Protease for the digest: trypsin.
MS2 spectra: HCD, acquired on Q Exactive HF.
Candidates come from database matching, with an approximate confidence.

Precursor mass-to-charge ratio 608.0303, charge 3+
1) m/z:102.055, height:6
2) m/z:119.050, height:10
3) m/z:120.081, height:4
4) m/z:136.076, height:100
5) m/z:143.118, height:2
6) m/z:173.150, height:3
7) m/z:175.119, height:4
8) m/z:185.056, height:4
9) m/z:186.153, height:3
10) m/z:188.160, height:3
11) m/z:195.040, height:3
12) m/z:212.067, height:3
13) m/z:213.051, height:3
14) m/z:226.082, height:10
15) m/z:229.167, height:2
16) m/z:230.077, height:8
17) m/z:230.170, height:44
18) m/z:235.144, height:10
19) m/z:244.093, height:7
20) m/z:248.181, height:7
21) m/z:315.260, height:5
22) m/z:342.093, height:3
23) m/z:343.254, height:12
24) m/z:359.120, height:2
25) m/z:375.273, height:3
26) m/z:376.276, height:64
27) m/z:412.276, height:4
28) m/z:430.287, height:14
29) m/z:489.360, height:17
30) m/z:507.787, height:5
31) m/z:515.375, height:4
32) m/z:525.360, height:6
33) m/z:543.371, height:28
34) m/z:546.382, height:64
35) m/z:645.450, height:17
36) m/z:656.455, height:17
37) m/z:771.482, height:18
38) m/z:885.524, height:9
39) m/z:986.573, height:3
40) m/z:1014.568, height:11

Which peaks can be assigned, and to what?
y1 +K(+229.16) = 376.276; y2 +I = 489.360; y3 +G = 546.382; y4 +V = 645.450; b1 +(+229.16)-I = 343.254; b2 +S = 430.287; b3 +L = 543.371; b4 +L = 656.455; b5 +D = 771.482; b6 +N = 885.524; b7 +E = 1014.568; b2-H2O = 412.276; b3-H2O = 525.360; a1 = 315.260; a3 = 515.375; a7 = 986.573; NE-H2O internal = 226.082; DN internal = 230.077; NE internal = 244.093; DNE internal = 359.120; immonium E = 102.055; immonium Y = 136.076; whole tag = 230.170

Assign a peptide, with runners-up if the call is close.
(+229.16)-ISLLDNEYVGIK(+229.16)
Probability correct: 99%

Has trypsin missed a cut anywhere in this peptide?
There are none.

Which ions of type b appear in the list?
b1, b2, b3, b4, b5, b6 and b7.

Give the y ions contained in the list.
y1, y2, y3 and y4.